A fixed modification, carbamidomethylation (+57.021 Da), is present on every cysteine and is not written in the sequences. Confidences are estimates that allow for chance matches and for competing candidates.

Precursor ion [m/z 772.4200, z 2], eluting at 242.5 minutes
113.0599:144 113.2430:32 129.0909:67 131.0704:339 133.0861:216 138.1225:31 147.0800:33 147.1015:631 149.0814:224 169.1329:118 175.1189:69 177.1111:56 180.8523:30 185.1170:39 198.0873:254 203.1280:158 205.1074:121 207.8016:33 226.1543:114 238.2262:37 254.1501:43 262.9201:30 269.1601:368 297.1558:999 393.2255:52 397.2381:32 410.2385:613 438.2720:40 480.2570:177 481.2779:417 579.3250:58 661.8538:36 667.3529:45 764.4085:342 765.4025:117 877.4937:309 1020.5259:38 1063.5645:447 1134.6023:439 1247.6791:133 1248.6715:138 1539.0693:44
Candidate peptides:
1) (carb)-GPVLAWINAVSAFR - high, 90%
Modified residues: carbamylation on the N-terminus
Monoisotopic mass: 1542.8307 Da
Precursor error: -3.4 ppm
Intensity explained: 63%
Bond coverage: 10 of 13
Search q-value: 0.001
Neutral mass: 1542.825 Da
Order not shown by the fragments: G1-P2, N8-A9, A12-F13
Fragment ions:
y1	175.12
y3	393.23
y4	480.26
y5	579.33
y7	764.41
y8	877.49
y9	1063.56
y10	1134.60
y11	1247.68
b2	198.09
b3	297.16
b4	410.24
b5	481.28
b6	667.35
a3	269.16
y11 13C	1248.67

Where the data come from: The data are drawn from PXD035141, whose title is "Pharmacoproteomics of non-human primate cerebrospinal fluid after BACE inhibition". Sample organism: Macaca mulatta. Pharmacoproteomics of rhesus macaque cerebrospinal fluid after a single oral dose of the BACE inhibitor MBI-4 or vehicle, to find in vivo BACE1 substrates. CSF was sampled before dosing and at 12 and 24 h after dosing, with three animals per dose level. Recorded for this sample: material: cerebrospinal fluid. Proteolysis was carried out with trypsin. MS instrument: Q Exactive | fragmentation: HCD.